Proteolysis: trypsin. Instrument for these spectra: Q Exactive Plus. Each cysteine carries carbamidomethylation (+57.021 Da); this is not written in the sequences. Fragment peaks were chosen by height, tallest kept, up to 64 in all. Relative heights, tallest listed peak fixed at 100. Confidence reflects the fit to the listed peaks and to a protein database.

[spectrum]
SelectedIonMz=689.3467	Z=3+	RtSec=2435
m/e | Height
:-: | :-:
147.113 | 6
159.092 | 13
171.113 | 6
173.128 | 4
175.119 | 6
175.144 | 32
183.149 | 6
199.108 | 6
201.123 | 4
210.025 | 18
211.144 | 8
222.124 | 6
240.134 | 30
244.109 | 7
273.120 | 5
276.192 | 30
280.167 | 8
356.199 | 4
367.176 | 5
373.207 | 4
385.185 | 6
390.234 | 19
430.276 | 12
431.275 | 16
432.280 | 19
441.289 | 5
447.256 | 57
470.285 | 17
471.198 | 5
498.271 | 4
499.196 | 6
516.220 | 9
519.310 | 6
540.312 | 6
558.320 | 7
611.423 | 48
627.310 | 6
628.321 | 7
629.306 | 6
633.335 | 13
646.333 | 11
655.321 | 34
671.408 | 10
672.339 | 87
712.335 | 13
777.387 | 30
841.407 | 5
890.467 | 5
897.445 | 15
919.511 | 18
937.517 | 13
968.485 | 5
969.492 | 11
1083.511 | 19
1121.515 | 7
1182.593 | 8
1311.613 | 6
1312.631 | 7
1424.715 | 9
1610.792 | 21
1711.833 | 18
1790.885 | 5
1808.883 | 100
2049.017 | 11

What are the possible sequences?
EKPTWLEVDAGKMEGTFK, confident, 99%

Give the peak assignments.
y1 = 147.113, imm(W) = 159.092, b2-H2O = 240.134, internal-PTW-H2O = 367.176, internal-PTW = 385.185, internal-PTWL = 498.271, internal-PTWLE = 627.310, y17^3+ = 646.333, y6 = 712.335, y8 = 897.445, y9 = 968.485, y10 = 1083.511, y11 = 1182.593, y12 = 1311.613, y13 = 1424.715, y14 = 1610.792, y15 = 1711.833, y16-H2O = 1790.885, y16 = 1808.883